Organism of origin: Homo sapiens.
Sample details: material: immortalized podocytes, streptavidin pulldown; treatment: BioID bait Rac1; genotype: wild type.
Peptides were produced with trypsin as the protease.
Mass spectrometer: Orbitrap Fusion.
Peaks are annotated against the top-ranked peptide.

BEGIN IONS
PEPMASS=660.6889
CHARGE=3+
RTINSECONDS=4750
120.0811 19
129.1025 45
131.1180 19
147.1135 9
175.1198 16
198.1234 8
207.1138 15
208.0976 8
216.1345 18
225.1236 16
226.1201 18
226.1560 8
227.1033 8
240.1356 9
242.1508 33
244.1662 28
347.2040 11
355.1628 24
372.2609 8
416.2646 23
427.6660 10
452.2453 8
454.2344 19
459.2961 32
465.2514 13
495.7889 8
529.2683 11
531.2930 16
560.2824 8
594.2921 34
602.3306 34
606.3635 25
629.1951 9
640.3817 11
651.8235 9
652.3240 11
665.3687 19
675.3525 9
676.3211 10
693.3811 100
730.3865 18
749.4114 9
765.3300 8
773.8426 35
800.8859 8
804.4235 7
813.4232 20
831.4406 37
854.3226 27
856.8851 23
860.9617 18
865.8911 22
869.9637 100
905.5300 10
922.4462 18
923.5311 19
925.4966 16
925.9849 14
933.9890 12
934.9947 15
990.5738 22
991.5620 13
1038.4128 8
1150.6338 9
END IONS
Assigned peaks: 175.12 y1 +R | 416.26 y3 +LQ | 531.29 y4 +D | 602.33 y5 +A | 730.39 y6 +Q | 831.44 y7 +T | 529.27 y9++ +PE | 813.42 y14++ | 869.96 y15++ +L | 933.99 y16++ +Q | 242.15 b2 +LQ | 640.38 b5 +LER | 923.53 b8 +PVS | 804.42 y14-H2O++ | 860.96 y15-H2O++ | 225.12 b2-NH3 | 905.53 b8-H2O
Sequence: LQLERPVSPETQADLQR [almost certain, 99%]
Elemental formula: C84H142N26O29
Theoretical neutral mass: 1979.0436 Da
Error: +0.6 ppm
Backbone bonds with an ion: 11 of 16